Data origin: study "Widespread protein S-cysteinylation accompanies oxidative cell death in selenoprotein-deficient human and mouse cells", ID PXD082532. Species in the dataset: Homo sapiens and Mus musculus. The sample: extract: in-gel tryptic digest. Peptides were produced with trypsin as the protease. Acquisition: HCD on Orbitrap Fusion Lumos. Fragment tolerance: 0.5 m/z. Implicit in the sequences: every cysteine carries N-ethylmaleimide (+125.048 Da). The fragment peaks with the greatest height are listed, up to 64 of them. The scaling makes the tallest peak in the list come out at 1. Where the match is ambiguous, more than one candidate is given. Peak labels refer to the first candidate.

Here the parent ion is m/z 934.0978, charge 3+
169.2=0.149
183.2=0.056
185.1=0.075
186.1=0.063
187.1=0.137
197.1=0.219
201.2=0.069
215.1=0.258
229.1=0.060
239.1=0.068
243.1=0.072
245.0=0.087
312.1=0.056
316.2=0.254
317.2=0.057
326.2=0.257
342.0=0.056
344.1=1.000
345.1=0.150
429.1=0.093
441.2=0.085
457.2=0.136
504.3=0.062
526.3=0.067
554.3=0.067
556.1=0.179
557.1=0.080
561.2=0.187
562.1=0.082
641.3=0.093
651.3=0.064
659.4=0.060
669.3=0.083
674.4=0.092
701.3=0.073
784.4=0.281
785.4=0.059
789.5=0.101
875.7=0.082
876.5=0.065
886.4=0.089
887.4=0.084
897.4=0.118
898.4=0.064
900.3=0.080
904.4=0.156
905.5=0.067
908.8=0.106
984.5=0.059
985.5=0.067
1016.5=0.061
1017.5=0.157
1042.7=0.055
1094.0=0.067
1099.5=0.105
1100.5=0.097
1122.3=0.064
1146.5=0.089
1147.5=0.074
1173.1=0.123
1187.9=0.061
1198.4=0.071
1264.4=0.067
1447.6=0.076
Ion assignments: 504.3 (y4), 561.2 (y5), 674.4 (y6), 789.5 (y7), 904.4 (y8), 1017.5 (y9), 1146.5 (y10), 1447.6 (y13), 215.1 (b2), 344.1 (b3), 457.2 (b4), 229.1 (b4++), 554.3 (b5), 897.4 (b8), 243.1 (y2-H2O), 197.1 (b2-H2O), 326.2 (b3-H2O), 187.1 (a2), 316.2 (a3), 429.1 (a4), 526.3 (a5), 984.5 (a9), 562.1 (y5 13C), 898.4 (b8 13C), 905.5 (y8 13C), 1147.5 (y10 13C)
Likeliest peptide: (ac)-DGELPVEDDIDLSDVELDDLGKDEL
Confidence: very likely
Modified residues: acetylation on the N-terminus | Share of listed intensity explained: 55% | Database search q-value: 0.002 | Source protein: Protein disulfide-isomerase A6 (PDIA6, Q15084) | Protein positions: 416-440 | Neutral mass: 2799.272 Da